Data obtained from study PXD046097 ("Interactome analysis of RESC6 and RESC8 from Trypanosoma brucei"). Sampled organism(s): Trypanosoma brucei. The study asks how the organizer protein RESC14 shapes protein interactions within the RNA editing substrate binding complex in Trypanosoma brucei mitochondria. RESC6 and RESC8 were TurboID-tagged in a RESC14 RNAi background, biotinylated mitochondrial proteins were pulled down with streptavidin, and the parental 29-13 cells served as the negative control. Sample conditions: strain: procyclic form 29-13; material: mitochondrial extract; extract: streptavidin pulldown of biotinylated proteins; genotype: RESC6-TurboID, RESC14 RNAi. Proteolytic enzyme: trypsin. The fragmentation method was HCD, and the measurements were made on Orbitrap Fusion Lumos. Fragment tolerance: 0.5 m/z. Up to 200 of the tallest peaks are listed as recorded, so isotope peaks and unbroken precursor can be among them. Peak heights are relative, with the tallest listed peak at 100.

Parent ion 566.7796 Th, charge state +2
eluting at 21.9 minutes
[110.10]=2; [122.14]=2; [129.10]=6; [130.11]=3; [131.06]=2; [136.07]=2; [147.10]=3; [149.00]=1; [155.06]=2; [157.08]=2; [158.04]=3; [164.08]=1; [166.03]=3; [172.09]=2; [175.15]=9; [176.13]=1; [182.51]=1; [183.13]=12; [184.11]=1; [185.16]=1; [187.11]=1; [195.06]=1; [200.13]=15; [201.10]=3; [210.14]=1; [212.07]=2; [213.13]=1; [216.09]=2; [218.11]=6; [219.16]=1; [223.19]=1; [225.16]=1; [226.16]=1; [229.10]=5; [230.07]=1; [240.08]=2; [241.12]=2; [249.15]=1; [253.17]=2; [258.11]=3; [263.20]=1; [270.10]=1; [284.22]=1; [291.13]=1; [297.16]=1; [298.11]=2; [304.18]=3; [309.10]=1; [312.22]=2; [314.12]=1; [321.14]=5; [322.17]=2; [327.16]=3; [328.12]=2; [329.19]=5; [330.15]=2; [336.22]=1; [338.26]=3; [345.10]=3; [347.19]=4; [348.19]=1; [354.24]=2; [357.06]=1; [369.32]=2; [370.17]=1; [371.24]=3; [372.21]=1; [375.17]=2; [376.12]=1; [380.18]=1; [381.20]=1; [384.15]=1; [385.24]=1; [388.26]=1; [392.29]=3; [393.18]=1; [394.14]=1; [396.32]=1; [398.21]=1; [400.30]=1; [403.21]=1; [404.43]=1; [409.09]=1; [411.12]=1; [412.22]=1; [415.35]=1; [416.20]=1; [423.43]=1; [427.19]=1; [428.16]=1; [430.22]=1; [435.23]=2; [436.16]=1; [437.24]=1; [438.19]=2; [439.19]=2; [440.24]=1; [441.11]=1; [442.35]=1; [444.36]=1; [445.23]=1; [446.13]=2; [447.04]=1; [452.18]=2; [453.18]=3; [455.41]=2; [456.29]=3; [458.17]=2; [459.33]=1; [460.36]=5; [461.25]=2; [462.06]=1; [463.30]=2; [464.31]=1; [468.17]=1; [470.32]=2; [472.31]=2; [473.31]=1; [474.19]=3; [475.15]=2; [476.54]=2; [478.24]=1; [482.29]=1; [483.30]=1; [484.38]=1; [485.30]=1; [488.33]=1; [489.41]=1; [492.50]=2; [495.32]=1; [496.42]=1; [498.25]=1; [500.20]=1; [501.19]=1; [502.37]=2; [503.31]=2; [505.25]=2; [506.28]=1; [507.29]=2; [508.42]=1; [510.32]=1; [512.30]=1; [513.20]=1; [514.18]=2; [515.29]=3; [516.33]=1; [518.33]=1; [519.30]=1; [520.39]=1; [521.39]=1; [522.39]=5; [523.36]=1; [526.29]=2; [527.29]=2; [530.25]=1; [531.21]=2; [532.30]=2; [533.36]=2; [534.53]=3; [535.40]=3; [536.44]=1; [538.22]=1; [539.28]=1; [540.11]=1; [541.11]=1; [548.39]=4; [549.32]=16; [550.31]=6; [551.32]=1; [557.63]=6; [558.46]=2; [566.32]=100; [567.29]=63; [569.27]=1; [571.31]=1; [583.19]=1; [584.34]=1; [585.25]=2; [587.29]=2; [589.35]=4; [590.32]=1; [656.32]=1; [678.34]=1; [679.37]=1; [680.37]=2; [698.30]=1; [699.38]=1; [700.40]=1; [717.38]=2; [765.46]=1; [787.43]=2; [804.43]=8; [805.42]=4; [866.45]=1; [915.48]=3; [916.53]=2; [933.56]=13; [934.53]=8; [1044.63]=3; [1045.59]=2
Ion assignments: 147.10 (y1 +K), 218.11 (y2 +A), 347.19 (y3 +E), 460.36 (y4 +L), 589.35 (y5 +E), 717.38 (y6 +Q), 804.43 (y7 +S), 933.56 (y8 +E), 200.13 (b2 +AQ), 329.19 (b3 +E), 416.20 (b4 +S), 915.48 (b8), 129.10 (y1-H2O), 700.40 (y6-NH3), 787.43 (y7-NH3), 183.13 (b2-NH3), 312.22 (b3-NH3), 398.21 (b4-H2O), 526.29 (b5-H2O), 656.32 (b6-NH3), 172.09 (a2), 388.26 (a4), 557.63 (precursor-H2O^2), 461.25 (y4 isotope), 590.32 (y5 isotope), 805.42 (y7 isotope), 916.53 (b8 isotope), 934.53 (y8 isotope)
Likeliest peptide: AQESQELEAK 0.99
Formula: C46H77N13O20; Precursor error: +3.4 ppm; Matched intensity: 21%; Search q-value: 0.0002; Source protein: RNA editing associated helicase 2 (REH2, Q581T1); Protein positions: 1308-1317; Taxon: Trypanosoma brucei; Observed mass: 1131.545 Da; Order not shown by the fragments: A1-Q2